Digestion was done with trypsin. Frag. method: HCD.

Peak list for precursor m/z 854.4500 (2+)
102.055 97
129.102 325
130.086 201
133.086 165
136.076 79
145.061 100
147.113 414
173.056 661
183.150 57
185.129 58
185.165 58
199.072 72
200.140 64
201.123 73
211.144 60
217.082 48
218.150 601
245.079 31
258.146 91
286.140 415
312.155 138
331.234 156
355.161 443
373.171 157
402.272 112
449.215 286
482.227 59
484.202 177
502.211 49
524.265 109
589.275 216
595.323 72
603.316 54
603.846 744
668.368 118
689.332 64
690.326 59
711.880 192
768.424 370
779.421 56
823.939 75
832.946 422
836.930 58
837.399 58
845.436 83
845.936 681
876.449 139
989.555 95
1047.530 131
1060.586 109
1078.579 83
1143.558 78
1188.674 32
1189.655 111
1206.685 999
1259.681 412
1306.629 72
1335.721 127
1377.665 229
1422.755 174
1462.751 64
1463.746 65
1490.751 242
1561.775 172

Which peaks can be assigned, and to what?
mz,ion
147.113,y1
218.150,y2
331.234,y3
402.272,y4
1206.685,y11
603.846,y11(2+)
1335.721,y12
668.368,y12(2+)
1422.755,y13
711.880,y13(2+)
768.424,y14(2+)
173.056,b1
286.140,b2
373.171,b3
502.211,b4
1143.558,b10
1306.629,b11
1377.665,b12
689.332,b12(2+)
1490.751,b13
1561.775,b14
129.102,y1-H2O
130.086,y1-NH3
200.140,y2-H2O
201.123,y2-NH3
1188.674,y11-H2O
1189.655,y11-NH3
355.161,b3-H2O
484.202,b4-H2O
145.061,a1
258.146,a2
1462.751,a13
845.436,precursor-H2O(2+)
845.936,precursor-NH3(2+)
185.129,internal AI
199.072,internal SE-H2O
217.082,internal SE
102.055,immonium E
136.076,immonium Y
1463.746,a13 isotope

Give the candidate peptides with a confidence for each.
#1 [Carbamyl]-ELSEPSSTRIYAIAK: 99%